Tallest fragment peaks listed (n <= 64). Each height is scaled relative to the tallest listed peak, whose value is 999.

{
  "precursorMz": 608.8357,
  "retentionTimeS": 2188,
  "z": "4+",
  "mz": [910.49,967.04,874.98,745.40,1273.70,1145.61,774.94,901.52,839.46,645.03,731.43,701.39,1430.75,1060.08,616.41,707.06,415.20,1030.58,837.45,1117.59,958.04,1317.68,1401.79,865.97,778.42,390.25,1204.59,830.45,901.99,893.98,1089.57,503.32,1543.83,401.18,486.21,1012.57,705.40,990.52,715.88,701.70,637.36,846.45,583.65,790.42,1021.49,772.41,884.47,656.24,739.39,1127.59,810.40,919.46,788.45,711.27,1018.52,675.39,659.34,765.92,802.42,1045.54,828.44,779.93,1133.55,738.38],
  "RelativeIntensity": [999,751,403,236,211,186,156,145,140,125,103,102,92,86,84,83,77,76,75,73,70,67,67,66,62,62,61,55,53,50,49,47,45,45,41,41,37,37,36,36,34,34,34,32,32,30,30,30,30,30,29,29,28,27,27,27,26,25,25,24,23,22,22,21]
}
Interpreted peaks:
ion	m/z
y4+	503.32
y5+	616.41
y6+	731.43
y9+	1030.58
y10+	1145.61
y11+	1273.70
y11++	637.36
y12+	1401.79
y13++	774.94
y14++	839.46
y15++	874.98
y15+++	583.65
y16++	910.49
y17++	967.04
y17+++	645.03
y18++	1060.08
y18+++	707.06
y19++	1117.59
y19+++	745.40
y20+++	778.42
y9-H2O+	1012.57
y10-H2O+	1127.59
y14-H2O++	830.45
y15-H2O++	865.97
y17-H2O++	958.04
int(VDW)	401.18
int(DWL)	415.20
Candidate peptides:
1. VVDWLAAEFKKDEGIDLLKDK	almost certain, 99%
PTMs: none
Formula: C112H178N26O34
Calculated monoisotopic mass: 2431.2999 Da
Cleavages seen: 15 of 20
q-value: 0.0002

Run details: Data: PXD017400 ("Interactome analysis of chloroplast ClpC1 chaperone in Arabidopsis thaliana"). The sample under study is from Arabidopsis thaliana. Conditions of this sample: material: rosette leaf, StrepTactin affinity eluate. Protease used: trypsin. Source instrument: Q Exactive.